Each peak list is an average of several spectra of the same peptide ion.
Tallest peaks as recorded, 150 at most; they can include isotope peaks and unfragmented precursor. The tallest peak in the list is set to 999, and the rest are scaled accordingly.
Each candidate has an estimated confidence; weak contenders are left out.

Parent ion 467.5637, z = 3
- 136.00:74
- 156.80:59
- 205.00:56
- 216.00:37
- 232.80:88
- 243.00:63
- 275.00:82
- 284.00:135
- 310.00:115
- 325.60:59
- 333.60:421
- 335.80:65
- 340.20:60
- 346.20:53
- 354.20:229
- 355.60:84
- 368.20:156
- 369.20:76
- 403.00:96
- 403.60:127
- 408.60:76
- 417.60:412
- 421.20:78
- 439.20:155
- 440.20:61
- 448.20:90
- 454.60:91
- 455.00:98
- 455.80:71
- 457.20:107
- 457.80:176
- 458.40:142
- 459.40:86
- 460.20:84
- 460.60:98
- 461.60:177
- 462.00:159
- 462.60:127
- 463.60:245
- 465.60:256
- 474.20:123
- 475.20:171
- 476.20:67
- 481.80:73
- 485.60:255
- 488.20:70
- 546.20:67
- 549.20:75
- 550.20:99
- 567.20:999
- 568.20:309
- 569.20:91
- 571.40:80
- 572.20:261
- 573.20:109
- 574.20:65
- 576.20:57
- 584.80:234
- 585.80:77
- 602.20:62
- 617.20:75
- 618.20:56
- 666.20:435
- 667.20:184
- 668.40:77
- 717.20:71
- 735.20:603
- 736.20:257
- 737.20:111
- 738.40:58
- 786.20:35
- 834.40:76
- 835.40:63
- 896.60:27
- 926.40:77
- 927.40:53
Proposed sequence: TMLEPYVQEYK
Probability: 99%
Calculated mass: 1399.6694 Da; Explained intensity: 60%; Backbone bonds with an ion: 8 of 10; Residues the ladder does not order: T1-M2, Y10-K11
Annotation: 136.00 is Y immonium | 205.00 is a2 | 310.00 is y2 | 333.60 is y5++ | 346.20 is b3 | 368.20 is b6++ | 408.60 is b7-H2O++ | 417.60 is b7++ | 421.20 is y3-H2O | 439.20 is y3 | 440.20 is y3 13C | 457.20 is b4-H2O | 461.60 is p-H2O+++ | 463.60 is y7++ | 475.20 is b4 | 476.20 is b4 13C | 481.80 is b8++ | 546.20 is b9++ | 549.20 is y4-H2O | 550.20 is y4-NH3 | 567.20 is y4 | 568.20 is y4 13C | 572.20 is b5 | 573.20 is b5 13C | 584.80 is y9++ | 666.20 is y5 | 667.20 is y5 13C | 735.20 is b6 | 736.20 is b6 13C | 834.40 is b7 | 926.40 is y7 | 927.40 is y7 13C

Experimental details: Sample source (organism): Danio rerio. Which fragmentation method? CID. Low-resolution MS/MS; allow 0.5 m/z on fragment masses.